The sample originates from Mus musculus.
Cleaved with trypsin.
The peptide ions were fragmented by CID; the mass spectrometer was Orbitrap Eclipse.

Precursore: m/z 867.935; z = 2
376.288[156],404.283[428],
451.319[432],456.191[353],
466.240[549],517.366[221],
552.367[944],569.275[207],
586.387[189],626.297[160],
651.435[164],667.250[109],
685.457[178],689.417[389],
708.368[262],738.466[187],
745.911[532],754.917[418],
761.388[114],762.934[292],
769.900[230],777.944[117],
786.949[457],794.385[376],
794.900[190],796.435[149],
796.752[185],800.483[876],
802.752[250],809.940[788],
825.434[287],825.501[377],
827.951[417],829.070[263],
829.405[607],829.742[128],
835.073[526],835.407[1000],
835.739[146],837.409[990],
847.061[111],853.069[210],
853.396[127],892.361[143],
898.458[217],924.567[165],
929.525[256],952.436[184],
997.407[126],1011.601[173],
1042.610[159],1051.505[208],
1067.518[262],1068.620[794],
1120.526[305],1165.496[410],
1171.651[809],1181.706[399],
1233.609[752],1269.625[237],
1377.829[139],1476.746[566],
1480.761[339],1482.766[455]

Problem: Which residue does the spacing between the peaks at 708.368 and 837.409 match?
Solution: With a residue mass of 129.043, glutamate (E) matches the gap of 129.041.

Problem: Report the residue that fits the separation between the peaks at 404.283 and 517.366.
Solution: The gap amounts to 113.083; the matching residue is leucine or isoleucine (L/I) at residue mass 113.084.

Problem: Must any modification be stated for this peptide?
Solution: Yes, list a TMTpro tag on the N-terminus and phosphorylation on S3.

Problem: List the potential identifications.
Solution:
  [TMTpro]-VIS[Phospho]VDELEYRQ, probability 99%

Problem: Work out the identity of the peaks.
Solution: y3 at 466.24, y5 at 708.37, y6 at 837.41, y7 at 952.44, y8 at 1051.51, b1 at 404.28, b2 at 517.37, b5 at 898.46, b8 at 1269.63, b10++ at 794.90, y9-H3PO4 at 1120.53, y10-H3PO4 at 1233.61, b3-H3PO4 at 586.39, b4-H3PO4 at 685.46, b5-H3PO4 at 800.48, b6-H3PO4 at 929.53, b7-H3PO4 at 1042.61, b8-H3PO4 at 1171.65, b10-H3PO4++ at 745.91, a1 at 376.29

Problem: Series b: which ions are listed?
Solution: b1, b2, b5, b8 and b10.

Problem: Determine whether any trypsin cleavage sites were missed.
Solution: Missed sites: 1, after R10.